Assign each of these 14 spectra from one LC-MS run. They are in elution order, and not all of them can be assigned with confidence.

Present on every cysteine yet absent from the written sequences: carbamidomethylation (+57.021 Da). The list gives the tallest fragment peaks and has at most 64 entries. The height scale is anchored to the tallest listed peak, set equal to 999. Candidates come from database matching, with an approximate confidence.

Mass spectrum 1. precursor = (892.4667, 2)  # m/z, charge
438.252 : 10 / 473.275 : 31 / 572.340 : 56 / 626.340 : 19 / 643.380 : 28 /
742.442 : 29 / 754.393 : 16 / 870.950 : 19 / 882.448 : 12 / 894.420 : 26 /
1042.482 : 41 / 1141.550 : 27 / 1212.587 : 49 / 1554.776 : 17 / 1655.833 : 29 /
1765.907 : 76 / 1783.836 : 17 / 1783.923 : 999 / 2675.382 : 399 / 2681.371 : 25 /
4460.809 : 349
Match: KTATAVAVCQQGHGSIR - confident, 99%
Calculated mass: 1782.9159 Da
Intensity explained: 60%
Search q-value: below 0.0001
Residues the ladder does not order: A3-A5, G12-R17
Assignments: 473.275 [b5], 572.340 [b6], 626.340 [y6], 643.380 [b7], 742.442 [b8], 754.393 [y7], 882.448 [y8], 1042.482 [y9], 1141.550 [y10], 1212.587 [y11], 1554.776 [y15], 1655.833 [y16], 1783.923 [precursor]

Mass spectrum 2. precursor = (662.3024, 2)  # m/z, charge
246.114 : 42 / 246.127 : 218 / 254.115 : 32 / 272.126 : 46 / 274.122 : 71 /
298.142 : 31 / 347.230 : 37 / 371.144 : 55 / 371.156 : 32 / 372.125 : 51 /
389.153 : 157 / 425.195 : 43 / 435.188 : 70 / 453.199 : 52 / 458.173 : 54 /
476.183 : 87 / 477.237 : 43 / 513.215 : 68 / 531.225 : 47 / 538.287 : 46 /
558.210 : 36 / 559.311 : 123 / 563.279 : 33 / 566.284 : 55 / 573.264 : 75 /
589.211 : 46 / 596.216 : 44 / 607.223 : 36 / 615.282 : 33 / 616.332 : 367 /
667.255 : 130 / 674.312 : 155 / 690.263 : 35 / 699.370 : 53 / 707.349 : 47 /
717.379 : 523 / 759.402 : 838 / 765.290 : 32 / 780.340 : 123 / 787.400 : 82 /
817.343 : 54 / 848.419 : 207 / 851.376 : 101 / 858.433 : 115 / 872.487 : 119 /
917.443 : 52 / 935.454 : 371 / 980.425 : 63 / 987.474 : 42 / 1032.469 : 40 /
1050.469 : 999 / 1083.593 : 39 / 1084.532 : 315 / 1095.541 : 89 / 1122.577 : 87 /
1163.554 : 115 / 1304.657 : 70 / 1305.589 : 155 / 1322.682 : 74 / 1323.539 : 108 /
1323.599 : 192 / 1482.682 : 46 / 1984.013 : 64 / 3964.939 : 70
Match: CLDSMTGPDISK - confident, 99%
Calculated mass: 1322.5846 Da
Intensity explained: 50%
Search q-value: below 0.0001
Residues the ladder does not order: P8-D9, I10-K12
Assignments: 246.127 [a2], 274.122 [b2], 347.230 [y3], 371.144 [b3-H2O], 371.156 [int. TGPD], 389.153 [b3], 458.173 [b4-H2O], 476.183 [b4], 559.311 [y5], 589.211 [b5-H2O], 607.223 [b5], 616.332 [y6], 690.263 [b6-H2O], 699.370 [y7-H2O], 717.379 [y7], 765.290 [b7], 848.419 [y8], 917.443 [y9-H2O], 935.454 [y9], 1032.469 [y10-H2O], 1050.469 [y10], 1163.554 [y11], 1323.599 [precursor]

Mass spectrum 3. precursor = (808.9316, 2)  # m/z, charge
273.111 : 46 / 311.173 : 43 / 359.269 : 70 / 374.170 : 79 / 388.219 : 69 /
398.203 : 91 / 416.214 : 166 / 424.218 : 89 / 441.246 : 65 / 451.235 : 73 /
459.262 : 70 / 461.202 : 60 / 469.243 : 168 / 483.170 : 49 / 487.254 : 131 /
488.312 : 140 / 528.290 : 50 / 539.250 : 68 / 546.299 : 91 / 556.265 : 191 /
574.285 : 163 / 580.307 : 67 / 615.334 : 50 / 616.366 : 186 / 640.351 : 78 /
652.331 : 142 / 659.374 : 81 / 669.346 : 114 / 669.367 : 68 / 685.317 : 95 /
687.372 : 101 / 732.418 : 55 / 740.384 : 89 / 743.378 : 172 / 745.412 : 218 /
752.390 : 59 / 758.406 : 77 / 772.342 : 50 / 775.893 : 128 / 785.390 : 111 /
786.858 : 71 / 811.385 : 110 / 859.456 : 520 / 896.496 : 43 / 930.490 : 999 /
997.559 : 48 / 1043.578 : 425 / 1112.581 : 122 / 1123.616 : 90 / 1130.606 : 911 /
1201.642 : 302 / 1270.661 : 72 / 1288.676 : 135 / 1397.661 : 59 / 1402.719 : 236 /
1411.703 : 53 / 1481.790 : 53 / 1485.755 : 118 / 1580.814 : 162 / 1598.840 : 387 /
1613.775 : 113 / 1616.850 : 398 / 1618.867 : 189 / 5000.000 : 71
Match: LTNSASLANEQEIVK - confident, 99%
Calculated mass: 1615.8417 Da
Intensity explained: 65%
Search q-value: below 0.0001
Residues the ladder does not order: I13-K15
Assignments: 311.173 [b3-H2O], 359.269 [y3], 374.170 [int. TNSA], 388.219 [a4], 398.203 [b4-H2O], 416.214 [b4], 469.243 [b5-H2O], 487.254 [b5], 488.312 [y4], 574.285 [b6], 616.366 [y5], 659.374 [a7], 669.367 [b7-H2O], 687.372 [b7], 743.378 [y14-H2O^2], 745.412 [y6], 752.390 [y14^2], 758.406 [b8], 859.456 [y7], 930.490 [y8], 1043.578 [y9], 1130.606 [y10], 1201.642 [y11], 1270.661 [y12-H2O], 1288.676 [y12], 1402.719 [y13], 1485.755 [y14-H2O], 1616.850 [precursor]

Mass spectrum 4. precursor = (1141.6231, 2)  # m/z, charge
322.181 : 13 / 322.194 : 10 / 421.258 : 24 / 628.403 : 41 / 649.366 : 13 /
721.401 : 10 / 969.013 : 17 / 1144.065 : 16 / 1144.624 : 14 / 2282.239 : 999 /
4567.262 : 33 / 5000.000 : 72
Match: AIHVEVAGKDYETLQPLAISK - tentative, 60%
Assignments: 322.181 [b3], 421.258 [b4], 628.403 [y6], 649.366 [b6], 2282.239 [precursor]

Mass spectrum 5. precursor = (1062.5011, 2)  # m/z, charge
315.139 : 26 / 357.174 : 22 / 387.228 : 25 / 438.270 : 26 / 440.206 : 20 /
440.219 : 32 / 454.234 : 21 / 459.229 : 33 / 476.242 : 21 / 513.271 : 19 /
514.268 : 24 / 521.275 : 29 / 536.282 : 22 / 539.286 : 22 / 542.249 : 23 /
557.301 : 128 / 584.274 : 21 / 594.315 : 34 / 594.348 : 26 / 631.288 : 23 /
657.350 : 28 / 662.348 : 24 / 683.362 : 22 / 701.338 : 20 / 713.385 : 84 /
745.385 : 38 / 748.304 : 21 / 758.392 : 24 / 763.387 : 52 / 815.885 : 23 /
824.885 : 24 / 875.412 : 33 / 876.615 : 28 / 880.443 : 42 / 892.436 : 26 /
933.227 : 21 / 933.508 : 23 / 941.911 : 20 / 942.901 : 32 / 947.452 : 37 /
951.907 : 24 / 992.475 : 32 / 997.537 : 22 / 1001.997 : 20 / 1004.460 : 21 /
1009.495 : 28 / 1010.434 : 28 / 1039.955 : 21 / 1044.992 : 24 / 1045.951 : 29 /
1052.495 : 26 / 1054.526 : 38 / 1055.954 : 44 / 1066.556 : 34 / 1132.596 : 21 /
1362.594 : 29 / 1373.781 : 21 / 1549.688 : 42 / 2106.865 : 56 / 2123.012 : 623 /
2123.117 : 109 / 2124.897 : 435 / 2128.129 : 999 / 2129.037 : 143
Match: TSSVTVSTLDEEEEELEAR - fairly confident, 90%
Calculated mass: 2122.9754 Da
Intensity explained: 11%
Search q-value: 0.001
Residues the ladder does not order: T1-T5, L9-E11, E13-R19
Assignments: 357.174 [b4-H2O], 476.242 [b5], 557.301 [b6-H2O], 662.348 [b7], 745.385 [b8-H2O], 763.387 [b8], 815.885 [y14-H2O^2], 824.885 [y14^2], 875.412 [y7], 1004.460 [y8], 1549.688 [y13]

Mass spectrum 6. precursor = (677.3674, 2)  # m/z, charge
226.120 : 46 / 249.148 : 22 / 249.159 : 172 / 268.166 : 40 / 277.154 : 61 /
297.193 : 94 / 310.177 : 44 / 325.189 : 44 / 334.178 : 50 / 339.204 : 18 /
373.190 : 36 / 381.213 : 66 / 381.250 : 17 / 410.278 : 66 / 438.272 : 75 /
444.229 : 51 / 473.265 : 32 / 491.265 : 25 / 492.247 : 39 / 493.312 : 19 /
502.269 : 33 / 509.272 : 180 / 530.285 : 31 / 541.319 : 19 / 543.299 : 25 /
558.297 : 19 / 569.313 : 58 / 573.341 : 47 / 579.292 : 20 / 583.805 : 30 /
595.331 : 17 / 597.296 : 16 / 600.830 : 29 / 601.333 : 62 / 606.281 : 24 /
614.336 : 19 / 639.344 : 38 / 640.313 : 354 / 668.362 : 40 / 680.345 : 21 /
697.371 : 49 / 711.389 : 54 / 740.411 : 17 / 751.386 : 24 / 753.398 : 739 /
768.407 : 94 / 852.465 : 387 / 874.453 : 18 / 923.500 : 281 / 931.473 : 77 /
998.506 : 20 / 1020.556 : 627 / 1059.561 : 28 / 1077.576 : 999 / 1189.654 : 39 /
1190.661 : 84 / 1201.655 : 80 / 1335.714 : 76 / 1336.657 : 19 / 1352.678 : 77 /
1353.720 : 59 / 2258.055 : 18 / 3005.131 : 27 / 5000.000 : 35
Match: YLGPAVLMQAYK - confident, 99%
Calculated mass: 1352.7162 Da
Intensity explained: 76%
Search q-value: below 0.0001
Residues the ladder does not order: Y11-K12
Assignments: 226.120 [int. GPA], 249.159 [a2], 268.166 [int. LGP], 277.154 [b2], 310.177 [y2], 325.189 [int. GPAV], 334.178 [b3], 339.204 [int. LGPA], 373.190 [int. LMQ], 381.213 [y3], 381.250 [int. PAVL], 444.229 [int. LMQA], 491.265 [y4-H2O], 492.247 [y4-NH3], 502.269 [b5], 509.272 [y4], 573.341 [a6], 601.333 [b6], 640.313 [y5], 668.362 [precursor-H2O^2], 753.398 [y6], 852.465 [y7], 923.500 [y8], 1020.556 [y9], 1077.576 [y10], 1190.661 [y11], 1353.720 [precursor]

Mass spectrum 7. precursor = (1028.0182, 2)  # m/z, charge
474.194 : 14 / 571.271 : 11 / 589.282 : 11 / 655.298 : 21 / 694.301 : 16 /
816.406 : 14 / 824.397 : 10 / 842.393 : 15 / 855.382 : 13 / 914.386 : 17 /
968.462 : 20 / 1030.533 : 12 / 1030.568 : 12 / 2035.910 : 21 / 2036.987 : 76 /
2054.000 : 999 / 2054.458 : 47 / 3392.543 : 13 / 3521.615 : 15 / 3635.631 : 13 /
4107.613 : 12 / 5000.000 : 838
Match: ESVSSVLNSAILEAHDMPR - fairly confident, 90%
Calculated mass: 2054.0103 Da
Intensity explained: 4%
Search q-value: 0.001
Residues the ladder does not order: E1-V6, L7-N8, S9-I11, E13-A14, H15-R19
Assignments: 571.271 [b6-H2O], 589.282 [b6], 655.298 [y5], 816.406 [b8], 855.382 [y7], 968.462 [y8]

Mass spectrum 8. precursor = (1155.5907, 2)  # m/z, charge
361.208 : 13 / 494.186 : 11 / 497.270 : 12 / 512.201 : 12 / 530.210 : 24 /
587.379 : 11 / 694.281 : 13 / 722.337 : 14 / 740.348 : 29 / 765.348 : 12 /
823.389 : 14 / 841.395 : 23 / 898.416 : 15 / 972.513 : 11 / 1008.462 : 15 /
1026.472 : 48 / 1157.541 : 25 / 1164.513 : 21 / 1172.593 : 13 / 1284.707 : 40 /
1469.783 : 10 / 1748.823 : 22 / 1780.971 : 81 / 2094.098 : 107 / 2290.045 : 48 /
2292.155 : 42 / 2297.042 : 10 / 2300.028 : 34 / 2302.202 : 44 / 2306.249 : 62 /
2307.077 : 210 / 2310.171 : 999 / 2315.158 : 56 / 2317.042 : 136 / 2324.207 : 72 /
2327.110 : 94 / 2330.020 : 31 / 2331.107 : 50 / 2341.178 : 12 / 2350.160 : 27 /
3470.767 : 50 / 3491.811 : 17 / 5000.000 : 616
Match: ESPTDPITGQPLTEEQLIDVK - fairly confident, 90%
Calculated mass: 2309.1638 Da
Intensity explained: 45%
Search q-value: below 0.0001
Residues the ladder does not order: E1-S2, P3-D5, P6-I7, P11-Q16, D19-K21
Assignments: 361.208 [y3], 512.201 [b5-H2O], 530.210 [b5], 587.379 [y5], 722.337 [b7-H2O], 740.348 [b7], 823.389 [b8-H2O], 841.395 [b8], 898.416 [b9], 1008.462 [b10-H2O], 1026.472 [b10], 1284.707 [y11], 1469.783 [y13], 1780.971 [y16], 2094.098 [y19], 2310.171 [precursor]

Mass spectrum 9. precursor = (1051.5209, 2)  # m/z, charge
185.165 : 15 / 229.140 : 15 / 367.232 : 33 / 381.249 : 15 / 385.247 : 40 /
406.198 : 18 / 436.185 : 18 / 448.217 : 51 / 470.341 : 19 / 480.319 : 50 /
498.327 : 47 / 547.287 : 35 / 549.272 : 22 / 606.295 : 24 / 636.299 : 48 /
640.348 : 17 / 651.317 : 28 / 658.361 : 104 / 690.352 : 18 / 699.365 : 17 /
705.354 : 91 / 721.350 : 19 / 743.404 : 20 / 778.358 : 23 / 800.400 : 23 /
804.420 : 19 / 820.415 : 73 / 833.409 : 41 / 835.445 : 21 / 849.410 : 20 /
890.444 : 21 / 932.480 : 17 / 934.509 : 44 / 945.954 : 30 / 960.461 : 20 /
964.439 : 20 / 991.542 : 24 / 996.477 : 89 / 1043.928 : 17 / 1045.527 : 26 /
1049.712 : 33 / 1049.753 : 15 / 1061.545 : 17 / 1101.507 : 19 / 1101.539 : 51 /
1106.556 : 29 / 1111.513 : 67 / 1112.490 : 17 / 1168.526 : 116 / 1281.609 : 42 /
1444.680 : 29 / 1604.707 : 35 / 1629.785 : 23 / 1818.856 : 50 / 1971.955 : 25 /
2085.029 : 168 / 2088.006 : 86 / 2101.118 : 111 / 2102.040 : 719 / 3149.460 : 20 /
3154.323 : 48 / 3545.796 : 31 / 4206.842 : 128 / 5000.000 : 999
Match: LAVTLCYLGDYQSAVDSAR - confident, 99%
Calculated mass: 2101.0150 Da
Intensity explained: 42%
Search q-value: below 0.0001
Residues the ladder does not order: L1-V3, S13-A14, D16-R19
Assignments: 367.232 [b4-H2O], 385.247 [b4], 448.217 [y4], 480.319 [b5-H2O], 498.327 [b5], 547.287 [y5], 640.348 [b6-H2O], 658.361 [b6], 705.354 [y7], 833.409 [y8], 934.509 [b8], 991.542 [b9], 996.477 [y9], 1106.556 [b10], 1111.513 [y10], 1168.526 [y11], 1281.609 [y12], 1444.680 [y13], 1604.707 [y14], 1818.856 [y16], 2102.040 [precursor]

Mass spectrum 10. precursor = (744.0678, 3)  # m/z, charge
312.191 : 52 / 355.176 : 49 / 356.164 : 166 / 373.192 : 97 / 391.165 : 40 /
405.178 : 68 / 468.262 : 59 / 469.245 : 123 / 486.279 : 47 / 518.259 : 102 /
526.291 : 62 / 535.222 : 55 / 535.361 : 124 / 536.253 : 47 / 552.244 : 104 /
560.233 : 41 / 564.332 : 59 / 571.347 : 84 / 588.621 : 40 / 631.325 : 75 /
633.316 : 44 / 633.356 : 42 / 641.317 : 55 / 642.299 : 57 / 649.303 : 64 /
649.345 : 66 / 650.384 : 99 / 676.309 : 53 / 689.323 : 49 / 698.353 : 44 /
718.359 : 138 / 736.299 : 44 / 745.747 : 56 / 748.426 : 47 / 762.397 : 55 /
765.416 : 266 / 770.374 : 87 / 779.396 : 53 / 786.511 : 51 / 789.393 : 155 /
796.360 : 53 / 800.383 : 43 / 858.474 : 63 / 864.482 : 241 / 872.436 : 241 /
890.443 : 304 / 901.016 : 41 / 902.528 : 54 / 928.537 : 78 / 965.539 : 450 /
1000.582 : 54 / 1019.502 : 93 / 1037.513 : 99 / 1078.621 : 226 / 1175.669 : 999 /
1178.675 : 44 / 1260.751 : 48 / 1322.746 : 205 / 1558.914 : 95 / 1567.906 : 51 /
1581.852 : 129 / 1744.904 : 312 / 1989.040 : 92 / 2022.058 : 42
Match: QIMLYSATFPLTVDDFIKK - confident, 99%
Calculated mass: 2229.1755 Da
Intensity explained: 67%
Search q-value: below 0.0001
Residues the ladder does not order: Q1-I2, S6-T8, F16-K19
Assignments: 312.191 [int. PLT], 355.176 [b3-H2O], 356.164 [b3-NH3], 373.192 [b3], 468.262 [b4-H2O], 469.245 [b4-NH3], 486.279 [b4], 526.291 [int. PLTVD], 535.361 [y4], 631.325 [b5-H2O], 633.356 [y5-NH3], 641.317 [int. PLTVDD], 649.345 [b5], 650.384 [y5], 718.359 [b6-H2O], 765.416 [y6], 789.393 [b7-H2O], 864.482 [y7], 890.443 [b8-H2O], 965.539 [y8], 1037.513 [b9-H2O], 1078.621 [y9], 1175.669 [y10], 1322.746 [y11], 1581.852 [y14], 1744.904 [y15], 1989.040 [y17]

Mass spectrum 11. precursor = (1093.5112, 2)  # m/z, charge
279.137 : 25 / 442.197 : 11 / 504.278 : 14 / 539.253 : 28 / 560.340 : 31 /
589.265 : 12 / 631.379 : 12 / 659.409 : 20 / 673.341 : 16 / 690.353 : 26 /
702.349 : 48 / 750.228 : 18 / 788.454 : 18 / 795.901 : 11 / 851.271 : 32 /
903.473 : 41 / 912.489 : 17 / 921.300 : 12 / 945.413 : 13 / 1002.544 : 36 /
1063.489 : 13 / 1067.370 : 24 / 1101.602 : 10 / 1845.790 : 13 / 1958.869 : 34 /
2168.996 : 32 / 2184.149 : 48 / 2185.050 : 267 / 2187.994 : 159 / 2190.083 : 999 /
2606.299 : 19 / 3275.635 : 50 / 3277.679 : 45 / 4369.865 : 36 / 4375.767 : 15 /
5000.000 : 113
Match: (ac)-M(ox)DDTNDTSFVVDEVSNVIK - fairly confident, 90%
Calculated mass: 2184.9733 Da
Intensity explained: 10%
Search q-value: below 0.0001
Residues the ladder does not order: M1-D6, S8-F9, S15-K19
Assignments: 560.340 [y5], 659.409 [y6], 750.228 [b6], 788.454 [y7], 851.271 [b7], 903.473 [y8], 1002.544 [y9], 1067.370 [b9-H2O], 1101.602 [y10]

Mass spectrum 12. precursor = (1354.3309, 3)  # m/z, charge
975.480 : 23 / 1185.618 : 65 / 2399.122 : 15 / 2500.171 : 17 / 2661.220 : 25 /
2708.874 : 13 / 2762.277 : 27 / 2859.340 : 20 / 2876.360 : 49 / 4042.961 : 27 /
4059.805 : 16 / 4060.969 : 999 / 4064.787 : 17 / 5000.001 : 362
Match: VLKPNWSASWEEIGAENELEDTYTLPIPTLEECVK - tentative, 60%
Assignments: 975.480 [y8], 1185.618 [y10], 2859.340 [b25-NH3], 2876.360 [b25], 4060.969 [precursor]

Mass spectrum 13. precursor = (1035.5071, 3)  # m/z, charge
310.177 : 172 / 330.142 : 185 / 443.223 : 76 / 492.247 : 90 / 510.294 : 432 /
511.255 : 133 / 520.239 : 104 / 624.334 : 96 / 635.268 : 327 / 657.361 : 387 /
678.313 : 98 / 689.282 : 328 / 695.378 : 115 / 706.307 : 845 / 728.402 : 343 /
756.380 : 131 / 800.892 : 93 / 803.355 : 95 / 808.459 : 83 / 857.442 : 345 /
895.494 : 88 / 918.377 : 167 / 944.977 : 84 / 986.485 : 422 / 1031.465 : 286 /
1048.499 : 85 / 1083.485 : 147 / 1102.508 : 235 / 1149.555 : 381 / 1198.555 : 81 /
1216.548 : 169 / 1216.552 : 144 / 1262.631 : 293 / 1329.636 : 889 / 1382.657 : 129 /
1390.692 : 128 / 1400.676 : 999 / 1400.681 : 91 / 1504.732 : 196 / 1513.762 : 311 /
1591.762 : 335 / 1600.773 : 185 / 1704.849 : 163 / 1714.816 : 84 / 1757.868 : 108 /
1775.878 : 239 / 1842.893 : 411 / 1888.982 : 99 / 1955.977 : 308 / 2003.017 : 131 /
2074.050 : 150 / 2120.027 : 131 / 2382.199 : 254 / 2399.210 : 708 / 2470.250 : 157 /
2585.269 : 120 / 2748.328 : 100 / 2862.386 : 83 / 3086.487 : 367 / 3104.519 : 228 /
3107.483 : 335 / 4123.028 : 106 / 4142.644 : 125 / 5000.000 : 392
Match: LENYDAPDIANIAISNQLYEEAFSIYK - confident, 99%
Calculated mass: 3103.5026 Da
Intensity explained: 84%
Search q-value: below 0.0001
Residues the ladder does not order: L1-E2, S24-I25, Y26-K27
Assignments: 310.177 [y2], 330.142 [int. SNQ], 443.223 [int. ISNQ], 492.247 [a4], 510.294 [y4], 511.255 [int. FSIY], 520.239 [b4], 624.334 [int. PDIANI], 635.268 [b5], 657.361 [y5], 678.313 [a6], 689.282 [b6-NH3], 706.307 [b6], 728.402 [y6], 803.355 [b7], 857.442 [y7], 918.377 [b8], 944.977 [y16^2], 986.485 [y8], 1031.465 [b9], 1102.508 [b10], 1149.555 [y9], 1198.555 [b11-H2O], 1216.548 [b11], 1262.631 [y10], 1329.636 [b12], 1382.657 [b13-H2O], 1390.692 [y11], 1400.676 [b13], 1504.732 [y12], 1513.762 [b14], 1591.762 [y13], 1600.773 [b15], 1704.849 [y14], 1714.816 [b16], 1757.868 [y15-H2O], 1775.878 [y15], 1842.893 [b17], 1888.982 [y16], 1955.977 [b18], 2003.017 [y17], 2074.050 [y18], 2382.199 [y21-NH3], 2399.210 [y21], 2470.250 [y22], 2585.269 [y23], 2748.328 [y24], 2862.386 [y25], 3104.519 [precursor]

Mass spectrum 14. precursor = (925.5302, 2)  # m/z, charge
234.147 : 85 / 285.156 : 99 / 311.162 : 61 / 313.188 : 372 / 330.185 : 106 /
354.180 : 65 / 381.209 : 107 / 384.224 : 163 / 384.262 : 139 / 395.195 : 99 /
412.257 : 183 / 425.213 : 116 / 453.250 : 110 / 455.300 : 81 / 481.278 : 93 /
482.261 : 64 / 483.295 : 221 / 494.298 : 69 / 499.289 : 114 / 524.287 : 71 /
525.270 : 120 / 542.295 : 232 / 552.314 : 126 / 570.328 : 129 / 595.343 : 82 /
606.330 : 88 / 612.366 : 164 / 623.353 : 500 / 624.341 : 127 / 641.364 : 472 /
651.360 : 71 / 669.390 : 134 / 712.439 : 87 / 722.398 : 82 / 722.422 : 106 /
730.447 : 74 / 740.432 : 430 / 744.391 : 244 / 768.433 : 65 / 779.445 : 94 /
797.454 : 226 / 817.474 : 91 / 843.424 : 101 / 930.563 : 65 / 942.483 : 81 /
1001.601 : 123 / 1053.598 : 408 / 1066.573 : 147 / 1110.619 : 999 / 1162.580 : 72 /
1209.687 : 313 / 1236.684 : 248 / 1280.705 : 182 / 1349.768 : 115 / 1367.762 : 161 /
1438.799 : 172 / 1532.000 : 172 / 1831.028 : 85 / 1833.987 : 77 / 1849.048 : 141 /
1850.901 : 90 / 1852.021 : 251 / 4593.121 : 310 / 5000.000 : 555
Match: VINVASGVGPLVSYLFSK - fairly confident, 90%
Calculated mass: 1849.0349 Da
Intensity explained: 40%
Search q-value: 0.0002
Protein: Uncharacterized protein (EDS130_LOCUS36866, A0A814FYZ3)
Residues the ladder does not order: V1-G7, P10-V12, S13-Y14, S17-K18
Assignments: 234.147 [y2], 285.156 [int. NVA], 381.209 [y3], 494.298 [y4], 623.353 [b7-H2O], 624.341 [b7-NH3], 641.364 [b7], 712.439 [a8], 722.422 [b8-H2O], 740.432 [b8], 744.391 [y6], 779.445 [b9-H2O], 797.454 [b9], 1053.598 [y9], 1110.619 [y10], 1209.687 [y11]

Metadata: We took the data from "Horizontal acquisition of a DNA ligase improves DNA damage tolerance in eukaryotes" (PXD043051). The sample was taken from Adineta vaga. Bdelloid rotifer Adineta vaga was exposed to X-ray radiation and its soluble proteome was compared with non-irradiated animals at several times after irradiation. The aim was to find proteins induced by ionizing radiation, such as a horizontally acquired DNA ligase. Sample conditions: material: whole animal soluble protein extract. Protease for the digest: trypsin. Instrument: timsTOF Pro.